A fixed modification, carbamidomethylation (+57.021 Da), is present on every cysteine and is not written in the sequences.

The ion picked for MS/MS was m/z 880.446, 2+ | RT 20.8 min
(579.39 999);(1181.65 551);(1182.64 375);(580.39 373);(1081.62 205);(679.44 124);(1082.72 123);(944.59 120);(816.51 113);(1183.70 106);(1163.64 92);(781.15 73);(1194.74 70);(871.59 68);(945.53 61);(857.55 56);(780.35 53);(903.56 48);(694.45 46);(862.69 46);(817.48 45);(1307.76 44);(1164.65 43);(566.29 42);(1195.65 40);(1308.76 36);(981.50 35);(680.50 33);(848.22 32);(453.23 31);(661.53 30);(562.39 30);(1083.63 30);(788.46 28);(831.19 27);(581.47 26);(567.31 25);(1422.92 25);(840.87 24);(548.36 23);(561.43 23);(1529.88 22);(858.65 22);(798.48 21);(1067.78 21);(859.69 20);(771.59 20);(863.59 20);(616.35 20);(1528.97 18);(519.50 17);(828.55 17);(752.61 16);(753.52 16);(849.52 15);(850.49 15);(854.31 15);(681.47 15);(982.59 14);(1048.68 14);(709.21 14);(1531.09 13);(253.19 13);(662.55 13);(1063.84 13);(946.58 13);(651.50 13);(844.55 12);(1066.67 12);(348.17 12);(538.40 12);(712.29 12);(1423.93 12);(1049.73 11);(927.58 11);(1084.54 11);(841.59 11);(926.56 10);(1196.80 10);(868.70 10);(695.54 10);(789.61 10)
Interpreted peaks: 579.39: y5, 694.45: y6 +D, 857.55: y7 +Y, 944.59: y8 +S, 1081.62: y9 +H, 1194.74: y10 +L, 1307.76: y11 +L, 1422.92: y12 +D, 831.19: y14^2 +TH, 453.23: b4, 566.29: b5 +L, 679.44: b6 +L, 816.51: b7 +H, 903.56: b8 +S, 1181.65: b10 +YD, 561.43: y5-H2O, 562.39: y5-NH3, 548.36: b5-H2O, 661.53: b6-H2O, 798.48: b7-H2O, 1163.64: b10-H2O, 788.46: a7, 871.59: precursor-H2O^2, 580.39: y5+i, 662.55: b6-H2O+i, 680.50: b6+i, 695.54: y6+i, 817.48: b7+i, 858.65: y7+i, 945.53: y8+i, 1082.72: y9+i, 1182.64: b10+i, 1195.65: y10+i, 1308.76: y11+i, 1423.93: y12+i
Likeliest peptide: VTHDLLHSYDPHIGR
Match confidence: 0.99
Modified residues: none | Elemental formula: C78H118N24O23 | Explained intensity: 80% | Protein match: Uncharacterized protein (Tb09.160.4750, Q38ET1) | Organism: Trypanosoma brucei

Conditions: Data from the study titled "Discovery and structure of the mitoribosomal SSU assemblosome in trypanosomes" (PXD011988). The sample was taken from Trypanosoma brucei brucei TREU927. Recorded for this sample: strain: TREU927; material: affinity-purified mitoribosomal small subunit assembly intermediate. The digesting enzyme was trypsin. The instrument was LTQ Orbitrap Elite. Low-resolution MS/MS; allow 0.5 m/z on fragment masses.